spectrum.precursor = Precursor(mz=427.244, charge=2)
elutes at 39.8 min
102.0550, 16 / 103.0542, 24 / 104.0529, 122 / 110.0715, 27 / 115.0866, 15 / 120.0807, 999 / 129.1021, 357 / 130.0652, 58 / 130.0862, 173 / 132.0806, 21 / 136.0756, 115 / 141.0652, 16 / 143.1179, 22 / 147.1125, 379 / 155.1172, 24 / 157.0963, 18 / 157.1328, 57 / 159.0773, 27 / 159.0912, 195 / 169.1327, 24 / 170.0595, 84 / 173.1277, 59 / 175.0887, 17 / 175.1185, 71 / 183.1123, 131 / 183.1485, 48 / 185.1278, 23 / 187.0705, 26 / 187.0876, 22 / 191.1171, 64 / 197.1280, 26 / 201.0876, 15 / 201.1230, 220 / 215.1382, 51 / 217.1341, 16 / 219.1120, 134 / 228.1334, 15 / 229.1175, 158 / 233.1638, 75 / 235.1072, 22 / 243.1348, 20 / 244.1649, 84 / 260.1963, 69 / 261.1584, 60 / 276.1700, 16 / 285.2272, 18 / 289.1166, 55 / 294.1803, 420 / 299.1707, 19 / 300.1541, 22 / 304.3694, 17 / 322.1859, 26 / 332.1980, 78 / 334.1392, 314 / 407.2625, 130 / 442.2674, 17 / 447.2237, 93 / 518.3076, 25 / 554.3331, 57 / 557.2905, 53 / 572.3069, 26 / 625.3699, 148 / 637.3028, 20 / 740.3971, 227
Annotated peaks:
147.1125,y1
294.1803,y2
407.2625,y3
554.3331,y4
625.3699,y5
740.3971,y6
229.1175,b2
300.1541,b3
447.2237,b4
129.1021,y1-18
130.0862,y1-17
276.1700,y2-18
201.1230,a2
159.0773,internal DA-28
187.0705,internal DA
191.1171,internal AF-28
219.1120,internal AF
233.1638,internal FL-28
261.1584,internal FL
332.1980,internal AFL
334.1392,internal DAF
120.0807,imm F
Peptide: IDAFLFK
Estimated confidence: firm, 99%
Runners-up: none found
PTMs: none; Elemental formula: C43H64N8O10; Theoretical neutral mass: 852.4745 Da; Explained intensity: 70%; Backbone bonds with an ion: 6 of 6; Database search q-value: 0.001; Protein match: Peptidase S9 prolyl oligopeptidase catalytic domain-containing protein (PCOR1329_LOCUS79578, A0ABN9XT73); Residues whose order the peaks leave open: none

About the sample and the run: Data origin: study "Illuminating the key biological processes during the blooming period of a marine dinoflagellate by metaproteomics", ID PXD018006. This sample is of Prorocentrum donghaiense origin. Conditions of this sample: material: cells (field phytoplankton); setting: coastal sea, dinoflagellate bloom area; extract: tryptic peptides, high-pH reversed-phase fraction. The digesting enzyme was trypsin. Run on Q Exactive HF, fragmented with HCD.